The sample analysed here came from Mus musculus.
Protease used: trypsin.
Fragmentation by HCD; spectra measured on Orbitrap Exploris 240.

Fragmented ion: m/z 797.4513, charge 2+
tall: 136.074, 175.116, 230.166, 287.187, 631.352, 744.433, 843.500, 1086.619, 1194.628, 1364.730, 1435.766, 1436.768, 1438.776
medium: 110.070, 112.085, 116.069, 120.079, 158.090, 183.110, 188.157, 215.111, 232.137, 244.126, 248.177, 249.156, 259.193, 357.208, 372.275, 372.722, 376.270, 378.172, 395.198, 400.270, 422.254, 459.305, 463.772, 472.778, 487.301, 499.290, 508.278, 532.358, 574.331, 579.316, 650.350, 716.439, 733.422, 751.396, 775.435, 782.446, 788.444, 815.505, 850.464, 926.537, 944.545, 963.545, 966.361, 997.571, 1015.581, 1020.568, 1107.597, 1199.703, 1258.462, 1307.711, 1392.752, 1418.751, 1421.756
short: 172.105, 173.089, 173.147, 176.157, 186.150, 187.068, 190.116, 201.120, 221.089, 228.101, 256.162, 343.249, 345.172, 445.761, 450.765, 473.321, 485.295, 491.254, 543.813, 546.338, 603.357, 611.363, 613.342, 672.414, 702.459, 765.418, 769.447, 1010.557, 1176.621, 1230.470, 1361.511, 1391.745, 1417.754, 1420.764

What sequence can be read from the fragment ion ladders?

For precursor m/z 797.4513 and charge 2+: neutral mass 1592.888 Da.

y series read C-terminus first; origin at water plus a proton (19.018):
y1 175.116: +156.098 = R
y2 232.137: +57.021 = G
y3 395.198: +163.061 = Y
y4 508.278: +113.080 = L/I
y5 579.316: +71.038 = A
y6 650.350: +71.034 = A
y7 751.396: +101.046 = T
y8 850.464: +99.068 = V
y9 963.545: +113.081 = L/I
y10 1020.568: +57.023 = G
y11 1107.597: +87.029 = S
y12 1194.628: +87.031 = S
y13 1307.711: +113.083 = L/I
Delta mass, final y ion to intact peptide (MH+): 286.18 = G with the terminal +229.16

b-ion ladder, read starting at the N-terminus, from a single proton (1.007):
b1 287.187: +286.180 = G with the terminal +229.16
b2 400.270: +113.083 = L/I
b3 487.301: +87.031 = S
b4 574.331: +87.030 = S
b5 631.352: +57.021 = G
b6 744.433: +113.081 = L/I
b7 843.500: +99.067 = V
b8 944.545: +101.045 = T
b9 1015.581: +71.036 = A
b10 1086.619: +71.038 = A
b11 1199.703: +113.084 = L/I
Taking water and the last b ion from MH+ leaves 376.18 = an unread stretch

It matches (+229.16)-GLSSGLVTAALYGR, which is 1592.909 Da by calculation. The steps do not tell L from I, so the letters chosen there are not shown by the ladders.

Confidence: 99%
Fragment ions:
| m/z | ion |
|---|---|
| 744.433 | b6 |
| 230.166 | intact tag |
| 1194.628 | y12 |
| 631.352 | b5 |
| 1086.619 | b10 |
| 843.500 | b7 |
| 175.116 | y1 |
| 287.187 | b1 |
| 136.074 | imm. Y |
| 1107.597 | y11 |
| 944.545 | b8 |
| 372.275 | a2 |
| 1015.581 | b9 |
| 1020.568 | y10 |
| 487.301 | b3 |
| 400.270 | b2 |
| 716.439 | a6 |
| 378.172 | y3-NH3 |
| 751.396 | y7 |
| 850.464 | y8 |
| 1307.711 | y13 |
| 158.090 | y1-NH3 |
| 650.350 | y6 |
| 788.444 | p-H2O(2+) |
| 1199.703 | b11 |
| 574.331 | b4 |
| 215.111 | y2-NH3 |
| 232.137 | y2 |
| 112.085 | imm. R-NH3 |
| 508.278 | y4 |
| 459.305 | a3 |
| 997.571 | b9-H2O |
| 579.316 | y5 |
| 259.193 | a1 |
| 926.537 | b8-H2O |
| 395.198 | y3 |
| 244.126 | internal TAA |
| 815.505 | a7 |
| 963.545 | y9 |
| 357.208 | internal SGLV |
| 183.110 | internal LS-H2O |
| 546.338 | a4 |
| 173.089 | internal TA |
| 491.254 | y4-NH3 |
| 345.172 | internal LSSG |
| 613.342 | b5-H2O |
| 1176.621 | y12-H2O |
| 201.120 | internal LS |
| 603.357 | a5 |
| 256.162 | internal AAL |
| 221.089 | internal YG |